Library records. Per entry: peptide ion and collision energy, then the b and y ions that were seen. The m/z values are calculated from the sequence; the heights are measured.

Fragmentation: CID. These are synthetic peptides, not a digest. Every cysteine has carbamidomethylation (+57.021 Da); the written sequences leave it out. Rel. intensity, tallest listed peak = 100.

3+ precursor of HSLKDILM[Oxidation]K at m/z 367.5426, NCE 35
635.343/32 = y5
581.304/8 = b5
520.316/43 = y4
482.281/51 = y8++
477.758/19 = b8++
466.277/30 = b4
438.765/8 = y7++
407.232/100 = y3
404.240/8 = b7++
382.223/5 = y6++
347.698/41 = b6++
338.182/32 = b3
318.175/14 = y5++
294.148/19 = y2
291.156/81 = b5++
260.662/14 = y4++
233.642/14 = b4++
225.098/41 = b2
147.113/8 = y1

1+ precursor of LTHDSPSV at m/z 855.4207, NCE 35
742.337/9 = y7
738.342/12 = b7
651.310/12 = b6
641.289/54 = y6
554.257/100 = b5
467.225/25 = b4
389.203/6 = y4
352.198/6 = b3
302.171/1 = y3

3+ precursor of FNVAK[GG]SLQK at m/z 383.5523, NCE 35
788.462/4 = y6
761.394/1 = b6
717.425/4 = y5
674.362/4 = b5
501.772/19 = b8++
475.287/67 = y4
444.269/100 = y7++
437.743/5 = b7++
432.224/17 = b4
394.735/59 = y6++
388.255/12 = y3
361.187/24 = b3
359.216/73 = y5++
337.685/21 = b5++
275.171/11 = y2
262.119/50 = b2
238.147/3 = y4++
147.113/9 = y1

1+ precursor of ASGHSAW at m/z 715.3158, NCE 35
644.279/3 = y6
557.247/10 = y5
511.226/100 = b6
500.225/9 = y4
440.189/33 = b5
353.157/16 = b4

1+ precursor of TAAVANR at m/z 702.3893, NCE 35
601.342/23 = y6
530.305/25 = y5
528.278/19 = b6
459.267/16 = y4
414.235/21 = b5
360.199/18 = y3
343.198/100 = b4
289.162/6 = y2
244.129/52 = b3

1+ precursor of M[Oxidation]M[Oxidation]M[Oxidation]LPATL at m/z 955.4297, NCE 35
824.335/46 = b7
808.394/1 = y7
723.287/29 = b6
661.359/6 = y6
652.250/3 = b5
555.198/100 = b4
514.324/3 = y5
442.113/20 = b3
401.239/5 = y4
295.078/4 = b2

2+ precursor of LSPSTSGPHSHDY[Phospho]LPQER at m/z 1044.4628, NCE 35
1913.807/4 = b17
1790.749/1 = y15
1784.764/2 = b16
1602.670/3 = y13
1559.653/21 = b14
1515.638/4 = y12
1458.616/5 = y11
1446.569/5 = b13
1361.563/1 = y10
1224.505/15 = y9
1203.539/16 = b12
1137.472/8 = y8
1088.512/4 = b11
1000.414/14 = y7
987.921/6 = y17++
957.407/2 = b17++
951.453/5 = b10
944.405/100 = y16++
895.878/9 = y15++
892.886/2 = b16++
885.387/26 = y6
864.421/9 = b9
852.362/7 = y14++
828.856/3 = b15++
801.838/7 = y13++
758.322/6 = y12++
729.812/3 = y11++
681.285/1 = y10++
642.357/12 = y5
612.756/1 = y9++
529.273/31 = y4
432.220/1 = y3

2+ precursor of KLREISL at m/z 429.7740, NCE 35
730.446/100 = y6
727.446/27 = b6
640.414/65 = b5
617.362/46 = y5
527.330/19 = b4
398.287/30 = b3
365.727/5 = y6++
364.227/78 = b6++
332.218/8 = y3
320.711/38 = b5++
264.169/3 = b4++
242.186/11 = b2
219.134/68 = y2
132.102/24 = y1

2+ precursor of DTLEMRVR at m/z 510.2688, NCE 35
845.419/4 = b7
746.350/3 = b6
690.372/3 = y5
561.329/4 = y4
459.209/1 = b4
452.755/100 = y7++
402.231/4 = y6++
345.689/1 = y5++
281.168/15 = y4++
274.187/2 = y2
217.082/2 = b2
175.119/4 = y1

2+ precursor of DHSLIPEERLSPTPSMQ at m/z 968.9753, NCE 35
1684.857/5 = y15
1597.825/4 = y14
1484.741/8 = y13
1475.749/8 = b13
1371.657/100 = y12
1277.648/11 = b11
1274.604/2 = y11
1190.616/5 = b10
1145.562/4 = y10
1077.532/2 = b9
1016.519/3 = y9
921.431/2 = b8
911.462/20 = y16++
895.941/41 = b16++
860.418/2 = y8
842.932/2 = y15++
830.420/6 = b15++
792.389/2 = b7
747.334/4 = y7
686.332/2 = y12++
660.302/8 = y6
566.293/28 = b5
539.270/2 = b9++
462.202/7 = y4
453.209/10 = b4
340.125/3 = b3

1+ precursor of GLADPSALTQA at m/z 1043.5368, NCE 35
954.489/100 = b10
873.431/6 = y9
826.430/63 = b9
802.394/18 = y8
725.383/90 = b8
687.367/70 = y7
612.299/28 = b7
541.262/6 = b6
503.282/2 = y5
432.245/2 = y4
357.177/1 = b4

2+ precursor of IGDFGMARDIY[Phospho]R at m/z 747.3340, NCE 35
1319.549/3 = b11
1076.519/3 = b10
963.435/16 = b9
873.398/2 = y6
848.408/4 = b8
802.361/1 = y5
690.792/9 = y11++
662.281/13 = y10++
646.260/7 = y4
604.768/100 = y9++
531.233/22 = y3
502.723/2 = y7++
437.203/2 = y6++
418.149/2 = y2
286.140/2 = b3